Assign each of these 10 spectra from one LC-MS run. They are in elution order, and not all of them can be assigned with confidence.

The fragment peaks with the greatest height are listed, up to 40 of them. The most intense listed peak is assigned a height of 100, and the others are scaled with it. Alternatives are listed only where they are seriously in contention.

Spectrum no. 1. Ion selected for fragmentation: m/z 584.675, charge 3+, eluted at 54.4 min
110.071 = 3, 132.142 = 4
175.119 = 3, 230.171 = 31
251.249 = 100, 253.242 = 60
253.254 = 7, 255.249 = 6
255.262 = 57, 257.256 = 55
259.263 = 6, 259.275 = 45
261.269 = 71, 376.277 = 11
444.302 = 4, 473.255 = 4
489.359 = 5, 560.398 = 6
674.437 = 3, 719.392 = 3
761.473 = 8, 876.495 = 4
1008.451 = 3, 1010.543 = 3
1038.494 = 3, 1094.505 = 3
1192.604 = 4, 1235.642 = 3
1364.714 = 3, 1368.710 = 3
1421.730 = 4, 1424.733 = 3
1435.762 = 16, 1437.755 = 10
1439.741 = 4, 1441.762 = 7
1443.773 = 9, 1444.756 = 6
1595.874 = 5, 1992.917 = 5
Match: [TMT6plex]-SSK[TMT6plex]N[Deamidated]DSNAIK[TMT6plex] (0.85)
Molecular formula: C66[13C]12H133N16[15N]3O25
Monoisotopic mass: 1751.0034 Da
Share of listed intensity explained: 12%
Fragment assignments:
230.171: intact tag
376.277: y1
489.359: y2
560.398: y3
674.437: y4
761.473: y5
876.495: y6
1192.604: b7

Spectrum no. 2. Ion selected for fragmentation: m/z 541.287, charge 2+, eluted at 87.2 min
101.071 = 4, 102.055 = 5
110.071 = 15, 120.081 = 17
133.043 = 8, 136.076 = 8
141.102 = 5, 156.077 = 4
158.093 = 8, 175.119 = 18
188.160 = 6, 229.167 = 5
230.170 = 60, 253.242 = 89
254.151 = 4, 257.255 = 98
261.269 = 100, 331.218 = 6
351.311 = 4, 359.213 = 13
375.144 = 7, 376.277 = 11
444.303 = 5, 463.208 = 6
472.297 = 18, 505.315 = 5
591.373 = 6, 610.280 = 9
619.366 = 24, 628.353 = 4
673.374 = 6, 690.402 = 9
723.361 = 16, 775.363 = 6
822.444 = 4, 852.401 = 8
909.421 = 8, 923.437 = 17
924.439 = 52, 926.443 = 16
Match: [TMT6plex]-ELFAC[Carbamidomethyl]GR (0.99)
Molecular formula: C44[13C]4H77N12[15N]O13S
Monoisotopic mass: 1080.5589 Da
Share of listed intensity explained: 33%
Fragment assignments:
102.055: Imm-E
120.081: Imm-F
133.043: Imm-C(cam)
158.093: y1-NH3
175.119: y1
230.170: intact tag
331.218: a1
359.213: b1
375.144: y3-NH3
444.303: a2
463.208: y4
472.297: b2
591.373: a3
610.280: y5
619.366: b3
690.402: b4
723.361: y6

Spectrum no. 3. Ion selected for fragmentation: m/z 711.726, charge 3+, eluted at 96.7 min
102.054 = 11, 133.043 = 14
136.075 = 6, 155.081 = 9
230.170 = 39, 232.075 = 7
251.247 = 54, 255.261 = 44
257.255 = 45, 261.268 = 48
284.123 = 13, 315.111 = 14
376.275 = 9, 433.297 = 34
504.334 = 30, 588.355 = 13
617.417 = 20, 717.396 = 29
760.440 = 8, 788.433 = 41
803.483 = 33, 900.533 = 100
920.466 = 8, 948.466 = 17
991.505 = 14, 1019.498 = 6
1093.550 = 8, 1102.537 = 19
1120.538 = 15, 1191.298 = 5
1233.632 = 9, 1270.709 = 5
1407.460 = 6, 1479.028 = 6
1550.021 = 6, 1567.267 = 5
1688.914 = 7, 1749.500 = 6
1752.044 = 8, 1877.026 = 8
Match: K[TMT6plex]TEEAC[Carbamidomethyl]ATLPGELAGK[TMT6plex] (0.98)
Molecular formula: C86[13C]8H159N21[15N]2O30S
Monoisotopic mass: 2132.1553 Da
Share of listed intensity explained: 62%
Fragment assignments:
102.054: Imm-E
133.043: Imm-C(cam)
155.081: internal PG
230.170: intact tag
232.075: internal AC[Carbamidomethyl]
284.123: internal PGE
376.275: y1
433.297: y2
504.334: y3
588.355: b3
617.417: y4
717.396: b4
760.440: a5
788.433: b5
803.483: y6
900.533: y7
920.466: a6
948.466: b6
991.505: a7
1019.498: b7
1102.537: b8-H2O
1233.632: b9

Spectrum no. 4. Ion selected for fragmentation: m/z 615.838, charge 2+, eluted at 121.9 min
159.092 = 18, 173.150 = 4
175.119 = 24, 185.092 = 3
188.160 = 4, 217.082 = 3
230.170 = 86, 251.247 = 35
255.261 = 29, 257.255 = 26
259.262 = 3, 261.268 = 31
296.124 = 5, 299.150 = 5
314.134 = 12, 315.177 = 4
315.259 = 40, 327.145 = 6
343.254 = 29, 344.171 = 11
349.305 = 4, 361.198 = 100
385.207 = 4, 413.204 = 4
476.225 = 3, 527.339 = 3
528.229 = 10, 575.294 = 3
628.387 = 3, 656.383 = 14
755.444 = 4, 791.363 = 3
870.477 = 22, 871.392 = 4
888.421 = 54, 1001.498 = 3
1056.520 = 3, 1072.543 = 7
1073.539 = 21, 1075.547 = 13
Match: [TMT6plex]-IPSEVDWR (0.99)
Molecular formula: C53[13C]4H88N13[15N]O16
Monoisotopic mass: 1229.6607 Da
Share of listed intensity explained: 70%
Fragment assignments:
159.092: Imm-W
175.119: y1
185.092: internal PS
217.082: internal SE
230.170: intact tag
296.124: internal PSE-H2O
314.134: internal PSE
315.259: a1
343.254: b1
344.171: y2-NH3
361.198: y2
413.204: internal PSEV
476.225: y3
527.339: b3
528.229: internal PSEVD
575.294: y4
628.387: a4
656.383: b4
755.444: b5
791.363: y6
870.477: b6
871.392: y7-NH3
888.421: y7

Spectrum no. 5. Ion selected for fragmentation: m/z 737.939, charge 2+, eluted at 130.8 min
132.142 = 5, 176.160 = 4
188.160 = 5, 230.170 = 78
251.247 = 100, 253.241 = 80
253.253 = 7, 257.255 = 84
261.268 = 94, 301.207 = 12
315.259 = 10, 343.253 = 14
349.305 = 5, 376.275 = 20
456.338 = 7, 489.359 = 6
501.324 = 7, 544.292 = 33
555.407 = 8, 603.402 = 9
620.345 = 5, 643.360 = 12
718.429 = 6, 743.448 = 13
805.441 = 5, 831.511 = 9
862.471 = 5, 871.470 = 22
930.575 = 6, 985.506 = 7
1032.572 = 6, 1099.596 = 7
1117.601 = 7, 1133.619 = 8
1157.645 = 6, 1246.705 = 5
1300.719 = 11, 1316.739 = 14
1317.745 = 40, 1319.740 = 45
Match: [TMT6plex]-AQDVLDNLK[TMT6plex] with an M+1 precursor (0.99)
Molecular formula: C59[13C]8H114N14[15N]2O20
Monoisotopic mass: 1472.8604 Da
Share of listed intensity explained: 27%
Fragment assignments:
230.170: intact tag
301.207: b1
376.275: y1
489.359: y2
544.292: b3
603.402: y3
643.360: b4
718.429: y4
831.511: y5
871.470: b6
930.575: y6
985.506: b7

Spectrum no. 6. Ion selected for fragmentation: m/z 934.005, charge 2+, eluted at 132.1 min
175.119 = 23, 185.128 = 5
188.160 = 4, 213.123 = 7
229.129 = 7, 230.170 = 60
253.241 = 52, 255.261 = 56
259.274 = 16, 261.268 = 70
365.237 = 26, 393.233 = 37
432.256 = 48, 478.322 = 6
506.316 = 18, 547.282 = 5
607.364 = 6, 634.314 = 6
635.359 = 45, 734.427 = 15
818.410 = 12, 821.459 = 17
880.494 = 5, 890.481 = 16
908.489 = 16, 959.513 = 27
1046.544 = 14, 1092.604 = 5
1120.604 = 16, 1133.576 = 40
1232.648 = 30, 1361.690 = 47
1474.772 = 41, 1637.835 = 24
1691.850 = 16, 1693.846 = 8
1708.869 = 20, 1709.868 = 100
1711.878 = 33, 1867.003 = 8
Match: [TMT6plex]-YIEVSSP[Oxidation]VISDSVAR (0.75)
Fragment assignments:
175.119: y1
185.128: internal P[Oxidation]V-CO
213.123: internal P[Oxidation]V
229.129: y2-NH3
230.170: intact tag
365.237: a1
393.233: b1
432.256: y4
478.322: a2
506.316: b2
547.282: y5
607.364: a3
634.314: y6
635.359: b3
734.427: b4
821.459: b5
880.494: a6
890.481: b6-H2O
908.489: b6
959.513: y9
1046.544: y10
1092.604: a8
1120.604: b8
1133.576: y11
1232.648: y12
1361.690: y13
1474.772: y14
1867.003: p

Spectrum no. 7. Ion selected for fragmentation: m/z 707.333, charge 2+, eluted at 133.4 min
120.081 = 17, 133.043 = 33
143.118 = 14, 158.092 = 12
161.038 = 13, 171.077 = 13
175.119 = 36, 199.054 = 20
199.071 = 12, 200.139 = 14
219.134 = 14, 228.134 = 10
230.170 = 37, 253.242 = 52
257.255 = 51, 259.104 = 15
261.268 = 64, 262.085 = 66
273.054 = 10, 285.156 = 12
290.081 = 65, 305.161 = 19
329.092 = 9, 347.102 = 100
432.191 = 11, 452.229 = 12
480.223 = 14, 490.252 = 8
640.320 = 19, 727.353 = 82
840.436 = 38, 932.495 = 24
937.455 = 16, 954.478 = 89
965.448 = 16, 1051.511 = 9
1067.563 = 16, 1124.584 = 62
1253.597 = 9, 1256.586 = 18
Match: C[Carbamidomethyl]EGINISGNFFR (0.99)
Molecular formula: C61H92N18O19S
Monoisotopic mass: 1412.6507 Da
Share of listed intensity explained: 65%
Fragment assignments:
120.081: Imm-F
133.043: a1
158.092: y1-NH3
175.119: y1
200.139: internal IN-CO
228.134: internal IN
259.104: internal SGN
262.085: a2
285.156: internal GIN
290.081: b2
305.161: y2-NH3
329.092: b3-H2O
347.102: b3
452.229: y3-NH3
640.320: y5
727.353: y6
840.436: y7
937.455: y8-NH3
954.478: y8
1067.563: y9
1124.584: y10

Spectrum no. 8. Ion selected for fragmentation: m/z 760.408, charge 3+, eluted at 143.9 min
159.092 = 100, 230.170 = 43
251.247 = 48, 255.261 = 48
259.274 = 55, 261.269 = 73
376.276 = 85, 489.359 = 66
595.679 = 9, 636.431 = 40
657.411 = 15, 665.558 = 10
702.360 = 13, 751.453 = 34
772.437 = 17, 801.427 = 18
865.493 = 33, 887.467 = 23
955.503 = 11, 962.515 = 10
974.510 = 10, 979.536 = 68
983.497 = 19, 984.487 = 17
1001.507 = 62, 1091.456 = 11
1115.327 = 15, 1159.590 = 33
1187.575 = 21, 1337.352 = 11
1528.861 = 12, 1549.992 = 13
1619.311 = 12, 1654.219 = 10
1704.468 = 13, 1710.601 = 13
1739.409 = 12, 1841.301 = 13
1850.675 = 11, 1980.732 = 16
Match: EAVK[TMT6plex]DDNWLNNDFIK[TMT6plex] (0.99)
Molecular formula: C97[13C]8H161N23[15N]2O31
Monoisotopic mass: 2278.1999 Da
Share of listed intensity explained: 61%
Fragment assignments:
159.092: Imm-W
230.170: intact tag
376.276: y1
489.359: y2
636.431: y3
657.411: b4
702.360: internal K[TMT6plex]DDN
751.453: y4
772.437: b5
865.493: y5
887.467: b6
962.515: y6-NH3
979.536: y6
983.497: b7-H2O
984.487: b7-NH3
1001.507: b7
1159.590: a8
1187.575: b8

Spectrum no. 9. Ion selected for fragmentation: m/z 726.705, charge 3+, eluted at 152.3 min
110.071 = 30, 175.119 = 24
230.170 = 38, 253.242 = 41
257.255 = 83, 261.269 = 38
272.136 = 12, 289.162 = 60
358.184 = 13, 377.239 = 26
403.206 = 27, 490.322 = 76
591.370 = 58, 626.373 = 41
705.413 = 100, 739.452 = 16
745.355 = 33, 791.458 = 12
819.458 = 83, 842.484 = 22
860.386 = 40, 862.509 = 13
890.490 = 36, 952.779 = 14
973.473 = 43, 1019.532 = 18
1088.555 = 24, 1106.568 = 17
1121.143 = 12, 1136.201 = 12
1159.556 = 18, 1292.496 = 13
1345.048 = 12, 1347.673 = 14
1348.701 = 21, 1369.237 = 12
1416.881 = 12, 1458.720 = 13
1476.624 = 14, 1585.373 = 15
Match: [TMT6plex]-FITNNAESVIDINN[Deamidated]NNR (0.60) or [TMT6plex]-FITNNAESVIDINNN[Deamidated]NR (0.20) or [TMT6plex]-FITNNAESVIDIN[Deamidated]NNNR (0.15)
Fragment assignments (top candidate):
175.119: y1
230.170: intact tag
272.136: y2-NH3
289.162: y2
377.239: b1
403.206: y3
490.322: b2
591.370: b3
705.413: b4
745.355: y6
791.458: a5
819.458: b5
860.386: y7
890.490: b6
973.473: y8
1019.532: b7
1088.555: b8-H2O
1106.568: b8

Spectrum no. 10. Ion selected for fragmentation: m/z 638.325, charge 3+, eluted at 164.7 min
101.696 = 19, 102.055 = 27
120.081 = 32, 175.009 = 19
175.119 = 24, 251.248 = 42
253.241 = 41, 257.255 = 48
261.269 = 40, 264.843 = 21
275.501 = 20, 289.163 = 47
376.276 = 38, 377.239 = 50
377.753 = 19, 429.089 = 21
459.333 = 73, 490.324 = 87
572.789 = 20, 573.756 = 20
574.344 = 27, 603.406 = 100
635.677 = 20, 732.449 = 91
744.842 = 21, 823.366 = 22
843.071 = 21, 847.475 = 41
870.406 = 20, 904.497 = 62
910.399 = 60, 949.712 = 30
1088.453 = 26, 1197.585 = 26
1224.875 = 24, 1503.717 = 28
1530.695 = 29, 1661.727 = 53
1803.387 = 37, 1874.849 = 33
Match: [TMT6plex]-FLLEN[Deamidated]GVSSNFADNR (0.90)
Molecular formula: C81[13C]4H130N21[15N]O28
Monoisotopic mass: 1911.9529 Da
Share of listed intensity explained: 44%
Fragment assignments:
102.055: Imm-E
120.081: Imm-F
175.119: y1
289.163: y2
377.239: b1
490.324: b2
603.406: b3
732.449: b4
823.366: y7
847.475: b5
904.497: b6
910.399: y8

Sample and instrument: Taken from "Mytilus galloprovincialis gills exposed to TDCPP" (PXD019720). The sample under study is from Mytilus galloprovincialis. Mediterranean mussels were exposed for 7 and 28 days to seawater (control), an acetone solvent control, or 10 µg/L of the flame retardant TDCPP, and their gill proteomes were compared. Gill protein pools from the six treatments were labelled with TMT 6-plex, with one pool per treatment in each of three multiplexed experiments. Each experiment was split into eight high-pH reversed-phase fractions. Sample details: run type: fraction series; material: gills; mixed conditions: control, solvent control (acetone) and TDCPP 10 µg/L at 7 and 28 days; extract: high pH reversed-phase peptide fraction; fraction: fraction 4. Digestion of the proteins employed trypsin. For these measurements the instrument was LTQ Orbitrap Elite.